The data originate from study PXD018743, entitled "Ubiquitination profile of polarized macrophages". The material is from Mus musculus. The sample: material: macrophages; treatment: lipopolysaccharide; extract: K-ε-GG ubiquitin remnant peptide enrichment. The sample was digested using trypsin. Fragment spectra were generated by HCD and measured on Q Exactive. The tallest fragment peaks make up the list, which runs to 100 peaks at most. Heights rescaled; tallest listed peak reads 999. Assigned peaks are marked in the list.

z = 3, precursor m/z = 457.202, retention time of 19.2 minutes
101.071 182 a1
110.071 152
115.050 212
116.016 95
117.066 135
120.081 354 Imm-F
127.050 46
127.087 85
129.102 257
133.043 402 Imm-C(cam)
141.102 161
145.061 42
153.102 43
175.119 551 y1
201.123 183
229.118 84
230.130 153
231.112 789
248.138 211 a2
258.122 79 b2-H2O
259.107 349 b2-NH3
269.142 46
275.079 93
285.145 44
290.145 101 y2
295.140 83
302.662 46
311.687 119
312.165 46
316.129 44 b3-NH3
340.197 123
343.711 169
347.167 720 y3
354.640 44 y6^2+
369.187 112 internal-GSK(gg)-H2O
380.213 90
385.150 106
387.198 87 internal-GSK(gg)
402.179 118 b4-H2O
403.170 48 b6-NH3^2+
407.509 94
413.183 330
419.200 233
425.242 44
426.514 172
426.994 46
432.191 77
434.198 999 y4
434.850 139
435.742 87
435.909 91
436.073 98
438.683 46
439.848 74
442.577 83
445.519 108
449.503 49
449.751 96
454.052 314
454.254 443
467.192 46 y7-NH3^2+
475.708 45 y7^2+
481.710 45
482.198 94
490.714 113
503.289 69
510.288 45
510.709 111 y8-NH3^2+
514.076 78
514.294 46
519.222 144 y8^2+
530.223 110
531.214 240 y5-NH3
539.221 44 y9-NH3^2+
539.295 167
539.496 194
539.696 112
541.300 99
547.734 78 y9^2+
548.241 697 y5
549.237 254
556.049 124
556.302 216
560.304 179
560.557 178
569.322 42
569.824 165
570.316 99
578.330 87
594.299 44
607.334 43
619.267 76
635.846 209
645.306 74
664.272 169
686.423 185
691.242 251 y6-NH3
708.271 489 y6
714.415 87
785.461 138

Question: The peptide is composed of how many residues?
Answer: It has 11 residues.

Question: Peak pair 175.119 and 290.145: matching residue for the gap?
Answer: The gap equals 115.026 and corresponds to aspartate (D), which has a residue mass of 115.027.

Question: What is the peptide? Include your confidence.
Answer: {"QFGSK(gg)C(cam)NSGDR": "confident, 99%"}